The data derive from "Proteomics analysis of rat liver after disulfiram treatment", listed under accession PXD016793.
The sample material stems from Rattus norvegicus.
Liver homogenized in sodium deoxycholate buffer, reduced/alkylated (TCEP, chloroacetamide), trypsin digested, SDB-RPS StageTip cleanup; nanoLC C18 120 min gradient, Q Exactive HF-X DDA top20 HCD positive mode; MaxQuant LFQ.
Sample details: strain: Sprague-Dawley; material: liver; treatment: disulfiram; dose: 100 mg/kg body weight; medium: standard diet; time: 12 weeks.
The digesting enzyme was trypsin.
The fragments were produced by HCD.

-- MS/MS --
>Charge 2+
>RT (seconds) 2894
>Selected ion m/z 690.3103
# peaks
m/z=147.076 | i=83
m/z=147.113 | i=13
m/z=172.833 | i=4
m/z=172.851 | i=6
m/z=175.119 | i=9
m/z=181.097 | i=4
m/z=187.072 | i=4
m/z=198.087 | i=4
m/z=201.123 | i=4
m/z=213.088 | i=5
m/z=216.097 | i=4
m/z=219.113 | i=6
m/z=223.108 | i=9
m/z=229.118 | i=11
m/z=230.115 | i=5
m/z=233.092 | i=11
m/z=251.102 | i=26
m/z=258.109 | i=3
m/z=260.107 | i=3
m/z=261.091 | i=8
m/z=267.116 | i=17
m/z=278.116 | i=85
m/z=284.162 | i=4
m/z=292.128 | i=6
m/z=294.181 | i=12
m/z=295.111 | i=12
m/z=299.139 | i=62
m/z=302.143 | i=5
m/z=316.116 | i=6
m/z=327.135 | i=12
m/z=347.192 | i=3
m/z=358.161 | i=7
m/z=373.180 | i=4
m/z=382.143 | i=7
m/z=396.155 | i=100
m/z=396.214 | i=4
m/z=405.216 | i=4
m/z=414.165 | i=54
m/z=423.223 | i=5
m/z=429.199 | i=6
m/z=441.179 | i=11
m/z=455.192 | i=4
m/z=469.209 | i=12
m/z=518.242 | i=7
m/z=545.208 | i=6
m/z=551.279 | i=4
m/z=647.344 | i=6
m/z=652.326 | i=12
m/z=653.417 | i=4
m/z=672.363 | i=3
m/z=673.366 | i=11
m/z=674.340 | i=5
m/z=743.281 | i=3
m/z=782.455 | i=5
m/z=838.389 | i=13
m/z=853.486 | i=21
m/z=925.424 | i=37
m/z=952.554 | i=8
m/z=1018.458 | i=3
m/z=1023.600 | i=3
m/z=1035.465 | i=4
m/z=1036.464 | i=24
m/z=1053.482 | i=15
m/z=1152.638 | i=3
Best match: YYQSGETQEFK
Confidence in the match: 99%
Modified residues: none | Chemical formula: C62H86N14O22 | Theoretical neutral mass: 1378.6041 Da | Backbone bonds with an ion: 8 of 10 | Protein's organism: Rattus norvegicus | Observed mass: 1378.606 Da | Residues the ladder does not order: G5-E6
Fragment ions: {"147.11": "y1", "294.18": "y2", "423.22": "y3", "551.28": "y4", "652.33": "y5", "838.39": "y7", "925.42": "y8", "1053.48": "y9", "327.14": "b2", "455.19": "b3", "405.22": "y3-H2O", "1035.47": "y9-H2O", "1036.46": "y9-NH3", "518.24": "y9-H2O²⁺", "299.14": "a2"}